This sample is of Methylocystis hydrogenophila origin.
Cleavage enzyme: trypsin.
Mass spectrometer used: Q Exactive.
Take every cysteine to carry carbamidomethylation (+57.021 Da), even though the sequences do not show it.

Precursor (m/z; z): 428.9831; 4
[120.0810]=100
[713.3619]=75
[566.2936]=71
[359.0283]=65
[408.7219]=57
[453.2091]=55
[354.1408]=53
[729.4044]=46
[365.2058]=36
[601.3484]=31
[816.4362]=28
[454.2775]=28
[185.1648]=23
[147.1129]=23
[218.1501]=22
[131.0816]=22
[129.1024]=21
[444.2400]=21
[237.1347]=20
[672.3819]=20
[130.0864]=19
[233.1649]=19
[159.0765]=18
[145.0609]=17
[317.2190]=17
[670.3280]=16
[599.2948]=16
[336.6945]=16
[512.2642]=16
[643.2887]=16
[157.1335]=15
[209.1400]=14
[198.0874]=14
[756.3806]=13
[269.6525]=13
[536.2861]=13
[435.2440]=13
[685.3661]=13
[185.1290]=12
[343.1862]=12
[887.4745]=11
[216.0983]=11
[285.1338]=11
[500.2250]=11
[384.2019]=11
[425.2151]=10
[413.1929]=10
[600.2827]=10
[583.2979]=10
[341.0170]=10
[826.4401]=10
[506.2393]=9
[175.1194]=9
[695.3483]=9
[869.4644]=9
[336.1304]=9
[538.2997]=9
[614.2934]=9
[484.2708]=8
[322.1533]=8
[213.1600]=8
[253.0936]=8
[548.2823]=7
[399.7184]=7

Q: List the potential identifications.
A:
1. TDHVLFIASGAFHVAK - 99%

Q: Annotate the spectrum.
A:
ion	m/z
Imm-F	120.0810
b6+	713.3619
b5+	566.2936
y8++	408.7219
b4+	453.2091
b3+	354.1408
y7+	729.4044
y7++	365.2058
y5+	601.3484
y8+	816.4362
y4+	454.2775
VL-CO internal	185.1648
y1+	147.1129
y2+	218.1501
AS-CO internal	131.0816
y1-H2O+	129.1024
y9++	444.2400
HV internal	237.1347
y6+	672.3819
y1-NH3+	130.0864
AS internal	159.0765
SG internal	145.0609
y3+	317.2190
y6++	336.6945
b10-H2O++	512.2642
IA-CO internal	157.1335
HV-CO internal	209.1400
ASG-H2O internal	198.0874
a6+	685.3661
IA internal	185.1290
y9+	887.4745
ASG internal	216.0983
FH internal	285.1338
FHV internal	384.2019
a4+	425.2151
GAFH internal	413.1929
b7+	826.4401
b6-H2O+	695.3483
y9-H2O+	869.4644
b3-H2O+	336.1304
a5+	538.2997
VL internal	213.1600
DH internal	253.0936
b5-H2O+	548.2823
y8-H2O++	399.7184